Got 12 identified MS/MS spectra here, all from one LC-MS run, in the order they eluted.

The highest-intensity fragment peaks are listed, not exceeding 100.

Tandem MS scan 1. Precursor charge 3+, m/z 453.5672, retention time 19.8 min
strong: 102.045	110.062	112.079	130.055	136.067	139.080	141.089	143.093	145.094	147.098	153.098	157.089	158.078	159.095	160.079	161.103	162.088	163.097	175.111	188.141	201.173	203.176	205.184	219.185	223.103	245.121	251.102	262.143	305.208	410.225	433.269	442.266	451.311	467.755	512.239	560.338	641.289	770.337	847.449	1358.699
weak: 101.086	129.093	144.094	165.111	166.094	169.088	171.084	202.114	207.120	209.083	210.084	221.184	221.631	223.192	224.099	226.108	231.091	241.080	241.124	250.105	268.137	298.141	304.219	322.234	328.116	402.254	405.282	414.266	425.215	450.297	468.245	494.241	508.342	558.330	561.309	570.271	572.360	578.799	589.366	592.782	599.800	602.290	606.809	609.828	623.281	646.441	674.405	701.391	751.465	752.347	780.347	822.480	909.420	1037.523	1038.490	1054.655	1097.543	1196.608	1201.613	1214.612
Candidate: (itraq8)-QREESYSR
Reliability: 0.90
Close rivals: none
Fragment assignments: 245.121 y2-NH3+; 405.282 a1+; 425.215 y3+; 433.269 b1+; 467.755 b5++; 494.241 y4-H2O+; 512.239 y4+; 589.366 b2+; 592.782 b7++; 623.281 y5-H2O+; 641.289 y5+; 701.391 b3-NH3+; 770.337 y6+; 847.449 b4+; 909.420 y7-NH3+; 1097.543 b6+

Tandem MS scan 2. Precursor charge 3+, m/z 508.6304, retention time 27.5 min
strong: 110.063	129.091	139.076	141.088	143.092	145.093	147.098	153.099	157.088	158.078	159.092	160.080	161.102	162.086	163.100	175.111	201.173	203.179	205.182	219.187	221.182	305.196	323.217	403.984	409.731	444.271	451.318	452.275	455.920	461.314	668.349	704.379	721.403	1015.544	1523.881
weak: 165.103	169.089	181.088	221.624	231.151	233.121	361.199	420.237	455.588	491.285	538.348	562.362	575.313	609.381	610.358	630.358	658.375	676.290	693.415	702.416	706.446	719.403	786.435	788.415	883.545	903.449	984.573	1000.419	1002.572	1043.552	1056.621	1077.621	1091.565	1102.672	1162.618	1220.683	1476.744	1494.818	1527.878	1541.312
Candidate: (itraq8)-RMEPPASK(itraq8)
Reliability: 0.90
Close rivals: none
Fragment assignments: 305.196 y3++; 361.199 b3++; 409.731 b4++; 451.318 y1+; 461.314 b1+; 538.348 y2+; 609.381 y3+; 693.415 a3+; 704.379 b3-NH3+; 706.446 y4+; 721.403 b3+; 1523.881 parent+

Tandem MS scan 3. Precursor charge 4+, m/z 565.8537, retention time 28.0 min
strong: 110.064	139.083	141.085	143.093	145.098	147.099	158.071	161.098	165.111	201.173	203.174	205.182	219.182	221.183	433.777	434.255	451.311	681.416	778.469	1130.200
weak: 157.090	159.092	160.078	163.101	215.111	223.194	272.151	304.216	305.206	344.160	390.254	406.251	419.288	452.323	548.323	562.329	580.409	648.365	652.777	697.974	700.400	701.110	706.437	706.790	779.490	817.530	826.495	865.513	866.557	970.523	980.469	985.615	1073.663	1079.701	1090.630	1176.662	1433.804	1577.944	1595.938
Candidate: (itraq8)-EK(itraq8)PSK(itraq8)PTEK(itraq8)
Reliability: 0.90
Close rivals: none
Fragment assignments: 433.777 b2++; 434.255 b1+; 451.311 y1+; 681.416 y3+; 778.469 y4+; 866.557 b2+

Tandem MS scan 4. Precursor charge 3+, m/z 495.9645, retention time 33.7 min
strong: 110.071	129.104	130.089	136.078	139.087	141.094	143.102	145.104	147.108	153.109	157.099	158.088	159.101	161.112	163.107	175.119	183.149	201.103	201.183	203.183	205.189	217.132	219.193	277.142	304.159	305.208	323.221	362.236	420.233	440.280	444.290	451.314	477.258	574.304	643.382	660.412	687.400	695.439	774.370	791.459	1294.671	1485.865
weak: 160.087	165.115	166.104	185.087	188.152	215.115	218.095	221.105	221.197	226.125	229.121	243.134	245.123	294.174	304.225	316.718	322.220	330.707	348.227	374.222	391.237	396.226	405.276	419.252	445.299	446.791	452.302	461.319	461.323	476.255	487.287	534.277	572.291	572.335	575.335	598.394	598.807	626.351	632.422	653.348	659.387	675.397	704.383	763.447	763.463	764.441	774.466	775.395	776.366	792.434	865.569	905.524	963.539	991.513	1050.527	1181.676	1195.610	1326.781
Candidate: (itraq8)-RQAMPFK(itraq8)
Reliability: 0.90
Close rivals: none
Fragment assignments: 330.707 b3++; 348.227 y3++; 396.226 b4++; 451.314 y1+; 461.319 b1+; 572.335 b2-NH3+; 598.394 y2+; 632.422 a3+; 643.382 b3-NH3+; 660.412 b3+; 695.439 y3+; 763.463 a4+; 791.459 b4+

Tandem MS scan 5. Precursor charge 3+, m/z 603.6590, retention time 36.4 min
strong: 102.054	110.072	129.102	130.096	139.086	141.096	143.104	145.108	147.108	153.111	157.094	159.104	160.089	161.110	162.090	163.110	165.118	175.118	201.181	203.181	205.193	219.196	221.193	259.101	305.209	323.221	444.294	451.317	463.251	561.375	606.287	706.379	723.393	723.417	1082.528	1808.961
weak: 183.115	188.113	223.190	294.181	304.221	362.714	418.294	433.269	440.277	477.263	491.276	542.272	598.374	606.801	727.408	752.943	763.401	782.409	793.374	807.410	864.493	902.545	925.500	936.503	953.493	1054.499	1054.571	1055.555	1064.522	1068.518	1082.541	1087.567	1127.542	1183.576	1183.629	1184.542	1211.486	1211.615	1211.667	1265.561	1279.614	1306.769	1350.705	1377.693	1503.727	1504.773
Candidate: (itraq8)-RFDTEEEFK(itraq8)
Reliability: 0.90
Close rivals: none
Fragment assignments: 102.054 Imm-E; 305.209 whole tag; 451.317 y1+; 606.287 b7++; 706.379 b3-NH3+; 723.417 b3+; 925.500 a5+; 953.493 b5+; 1064.522 b6-H2O+; 1082.541 b6+; 1183.576 y7-H2O+; 1184.542 y7-NH3+; 1808.961 parent+

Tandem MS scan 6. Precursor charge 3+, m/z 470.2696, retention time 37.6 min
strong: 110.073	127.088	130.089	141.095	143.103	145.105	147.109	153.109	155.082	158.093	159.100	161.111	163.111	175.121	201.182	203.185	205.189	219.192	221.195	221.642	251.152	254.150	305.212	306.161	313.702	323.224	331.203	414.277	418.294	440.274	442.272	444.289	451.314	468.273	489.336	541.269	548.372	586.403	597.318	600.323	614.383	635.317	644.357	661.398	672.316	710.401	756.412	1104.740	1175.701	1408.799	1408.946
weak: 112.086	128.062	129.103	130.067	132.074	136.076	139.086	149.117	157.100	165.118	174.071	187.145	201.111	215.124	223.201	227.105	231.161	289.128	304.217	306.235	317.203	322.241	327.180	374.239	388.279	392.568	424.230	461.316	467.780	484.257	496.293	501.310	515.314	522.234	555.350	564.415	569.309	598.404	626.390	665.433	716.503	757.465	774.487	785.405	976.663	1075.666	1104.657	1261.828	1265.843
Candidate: (itraq8)-RAEILSEMR
Reliability: 0.90
Close rivals: none
Fragment assignments: 112.086 Imm-R-NH3; 158.093 y1-NH3+; 175.121 y1+; 231.161 b1++; 289.128 y2-NH3+; 305.212 whole tag; 306.161 y2+; 331.203 b3++; 444.289 b5++; 461.316 b1+; 522.234 y4+; 635.317 y5+; 644.357 b3-NH3+; 661.398 b3+; 757.465 b4-NH3+; 774.487 b4+; 1408.799 parent+

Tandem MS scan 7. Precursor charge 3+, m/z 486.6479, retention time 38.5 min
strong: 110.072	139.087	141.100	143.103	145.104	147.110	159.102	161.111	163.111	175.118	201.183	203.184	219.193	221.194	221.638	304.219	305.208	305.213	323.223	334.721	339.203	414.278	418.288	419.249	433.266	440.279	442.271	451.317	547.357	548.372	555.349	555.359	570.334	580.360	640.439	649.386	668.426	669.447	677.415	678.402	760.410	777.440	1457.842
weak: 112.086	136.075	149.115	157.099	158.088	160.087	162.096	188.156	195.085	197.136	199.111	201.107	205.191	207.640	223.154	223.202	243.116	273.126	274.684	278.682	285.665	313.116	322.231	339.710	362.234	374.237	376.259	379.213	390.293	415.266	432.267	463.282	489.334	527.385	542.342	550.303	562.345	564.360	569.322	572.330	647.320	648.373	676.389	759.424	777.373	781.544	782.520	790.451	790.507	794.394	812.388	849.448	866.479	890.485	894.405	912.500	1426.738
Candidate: (itraq8)-HLILPEK(itraq8)
Reliability: 0.98
Close rivals: none
Fragment assignments: 110.072 Imm-H; 221.638 b1++; 305.213 whole tag; 334.721 b3++; 414.278 a1+; 442.271 b1+; 451.317 y1+; 555.359 b2+; 562.345 y2-H2O+; 580.360 y2+; 640.439 a3+; 677.415 y3+; 790.507 y4+

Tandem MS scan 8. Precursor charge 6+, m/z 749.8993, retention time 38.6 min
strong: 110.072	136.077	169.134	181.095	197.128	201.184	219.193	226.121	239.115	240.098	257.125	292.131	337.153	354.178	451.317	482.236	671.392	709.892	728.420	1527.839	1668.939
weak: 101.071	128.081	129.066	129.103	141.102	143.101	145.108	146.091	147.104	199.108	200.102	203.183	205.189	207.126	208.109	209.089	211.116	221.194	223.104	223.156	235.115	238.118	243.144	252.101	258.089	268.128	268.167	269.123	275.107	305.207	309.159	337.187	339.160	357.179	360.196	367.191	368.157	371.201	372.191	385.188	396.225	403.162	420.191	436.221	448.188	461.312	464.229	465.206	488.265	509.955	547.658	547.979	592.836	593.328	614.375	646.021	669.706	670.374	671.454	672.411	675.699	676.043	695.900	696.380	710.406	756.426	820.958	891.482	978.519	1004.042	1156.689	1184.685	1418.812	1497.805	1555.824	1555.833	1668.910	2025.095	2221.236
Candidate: (itraq8)-RPLEQQQPHHIPTSAPVYQQPQQQPVAQSYGGYK(itraq8)
Reliability: 0.90
Close rivals: none
Fragment assignments: 101.071 Imm-Q; 110.072 Imm-H; 136.077 Imm-Y; 268.167 internal-APV; 354.178 internal-QQP; 396.225 internal-QPVA; 451.317 y1+; 461.312 b1+; 482.236 internal-QQQP; 592.836 b7++; 614.375 y2+; 671.392 y3+; 671.454 b3+; 675.699 b15+++; 709.892 b9++; 728.420 y4+; 891.482 y5+; 978.519 y6+; 1004.042 b15-H2O++; 1184.685 b7+; 1527.839 a10+; 1555.833 b10+; 1668.910 b11+; 2025.095 b15+; 2221.236 b17+

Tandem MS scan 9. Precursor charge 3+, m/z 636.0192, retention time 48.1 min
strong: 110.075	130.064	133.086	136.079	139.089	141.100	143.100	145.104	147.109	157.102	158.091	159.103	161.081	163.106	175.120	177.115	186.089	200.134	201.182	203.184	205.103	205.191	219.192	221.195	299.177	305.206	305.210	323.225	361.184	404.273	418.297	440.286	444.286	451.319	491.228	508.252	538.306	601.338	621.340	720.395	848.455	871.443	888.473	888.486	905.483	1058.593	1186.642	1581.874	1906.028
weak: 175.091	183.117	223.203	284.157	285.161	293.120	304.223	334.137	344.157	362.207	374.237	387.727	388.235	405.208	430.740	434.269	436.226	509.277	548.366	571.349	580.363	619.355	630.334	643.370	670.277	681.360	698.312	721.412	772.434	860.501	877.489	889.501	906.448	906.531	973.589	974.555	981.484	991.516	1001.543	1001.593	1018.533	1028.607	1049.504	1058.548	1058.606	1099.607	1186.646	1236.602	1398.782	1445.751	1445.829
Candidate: (itraq8)-RPSENLGQVLFGER
Reliability: 0.99
Close rivals: none
Fragment assignments: 158.091 y1-NH3+; 175.120 y1+; 344.157 y3-NH3+; 361.184 y3+; 387.727 b4++; 436.226 b5-NH3++; 491.228 y4-NH3+; 508.252 y4+; 621.340 y5+; 630.334 parent-NH3+++; 643.370 b9++; 720.395 y6+; 848.455 y7+; 871.443 b5-NH3+; 888.473 y8-NH3+; 888.486 b5+; 905.483 y8+; 1001.543 y9-NH3+; 1058.593 b7+; 1186.646 b8+; 1398.782 b10+; 1445.751 y13+

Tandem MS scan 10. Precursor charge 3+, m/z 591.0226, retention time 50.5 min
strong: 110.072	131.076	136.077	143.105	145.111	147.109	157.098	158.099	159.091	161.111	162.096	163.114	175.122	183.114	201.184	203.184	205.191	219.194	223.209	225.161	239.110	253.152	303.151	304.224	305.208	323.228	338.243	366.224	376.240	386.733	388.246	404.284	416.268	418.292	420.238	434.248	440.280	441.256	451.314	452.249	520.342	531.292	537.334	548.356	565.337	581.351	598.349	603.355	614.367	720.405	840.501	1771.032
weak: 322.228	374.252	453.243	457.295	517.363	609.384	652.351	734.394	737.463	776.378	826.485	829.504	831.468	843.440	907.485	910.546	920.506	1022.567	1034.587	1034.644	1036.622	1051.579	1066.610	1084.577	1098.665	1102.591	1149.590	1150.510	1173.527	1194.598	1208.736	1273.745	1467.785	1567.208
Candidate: (itraq8)-LYRPPPVLDALGR
Reliability: 0.90
Close rivals: none
Fragment assignments: 136.077 Imm-Y; 175.122 y1+; 416.268 y4+; 418.292 b1+; 531.292 y5+; 581.351 b2+; 737.463 b3+; 840.501 y8+; 920.506 y9-NH3+; 1034.587 y10+

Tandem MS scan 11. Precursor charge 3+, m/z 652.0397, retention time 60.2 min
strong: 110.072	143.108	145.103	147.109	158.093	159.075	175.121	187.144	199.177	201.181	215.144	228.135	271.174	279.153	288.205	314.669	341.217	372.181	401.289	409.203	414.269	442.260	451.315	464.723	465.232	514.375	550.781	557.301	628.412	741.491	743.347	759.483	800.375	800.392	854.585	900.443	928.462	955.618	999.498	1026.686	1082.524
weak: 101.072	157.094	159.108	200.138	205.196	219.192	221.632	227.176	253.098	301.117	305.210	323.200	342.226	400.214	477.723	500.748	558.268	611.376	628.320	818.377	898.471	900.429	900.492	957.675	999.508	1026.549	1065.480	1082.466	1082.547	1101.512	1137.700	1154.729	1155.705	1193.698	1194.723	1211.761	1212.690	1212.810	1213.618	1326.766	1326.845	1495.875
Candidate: (itraq8)-HDADGQATLLNLLLR
Reliability: 0.99
Close rivals: none
Fragment assignments: 101.072 Imm-Q; 110.072 Imm-H; 158.093 y1-NH3+; 175.121 y1+; 200.138 internal-LN-CO; 227.176 internal-LL; 228.135 internal-LN; 271.174 y2-NH3+; 279.153 b2++; 288.205 y2+; 301.117 internal-DGQ; 314.669 b3++; 341.217 internal-LLN; 372.181 b4++; 401.289 y3+; 414.269 a1+; 464.723 b6++; 514.375 y4+; 557.301 b2+; 611.376 y5-NH3+; 628.412 y5+; 741.491 y6+; 800.392 b5+; 854.585 y7+; 955.618 y8+; 999.498 b7+; 1026.686 y9+; 1082.524 b8-H2O+; 1137.700 y10-NH3+; 1154.729 y10+; 1194.723 y11-NH3+; 1211.761 y11+; 1213.618 b9+; 1326.766 y12+

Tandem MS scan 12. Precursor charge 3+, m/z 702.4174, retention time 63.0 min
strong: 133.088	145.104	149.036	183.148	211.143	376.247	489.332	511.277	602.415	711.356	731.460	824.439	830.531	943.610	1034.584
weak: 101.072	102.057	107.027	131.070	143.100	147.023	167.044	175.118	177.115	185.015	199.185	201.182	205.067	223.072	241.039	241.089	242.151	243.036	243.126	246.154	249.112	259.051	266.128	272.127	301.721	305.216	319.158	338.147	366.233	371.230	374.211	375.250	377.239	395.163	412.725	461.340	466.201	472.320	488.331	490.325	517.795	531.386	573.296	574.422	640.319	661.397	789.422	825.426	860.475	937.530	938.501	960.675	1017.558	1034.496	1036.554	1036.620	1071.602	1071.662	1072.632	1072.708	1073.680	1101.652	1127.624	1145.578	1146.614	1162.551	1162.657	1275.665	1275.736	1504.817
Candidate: (itraq8)-ALIEVLQPLIAEHQAR
Reliability: 0.99
Close rivals: none
Fragment assignments: 101.072 Imm-Q; 175.118 y1+; 183.148 internal-PL-CO; 211.143 internal-PL; 242.151 internal-LQ; 246.154 y2+; 266.128 internal-HQ; 305.216 whole tag; 338.147 internal-AEH; 374.211 y3+; 376.247 b1+; 412.725 y7++; 461.340 a2+; 489.332 b2+; 511.277 y4+; 517.795 y9++; 573.296 y10-NH3++; 574.422 a3+; 602.415 b3+; 640.319 y5+; 711.356 y6+; 731.460 b4+; 824.439 y7+; 830.531 b5+; 937.530 y8+; 943.610 b6+; 1017.558 y9-NH3+; 1034.584 y9+; 1071.662 b7+; 1275.736 y11+

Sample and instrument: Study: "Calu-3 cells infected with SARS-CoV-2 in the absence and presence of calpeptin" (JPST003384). Source organism: Homo sapiens. Sample conditions: strain: Calu-3; material: cells. Digestion of the proteins employed trypsin. Instrument for these spectra: TripleTOF 5600.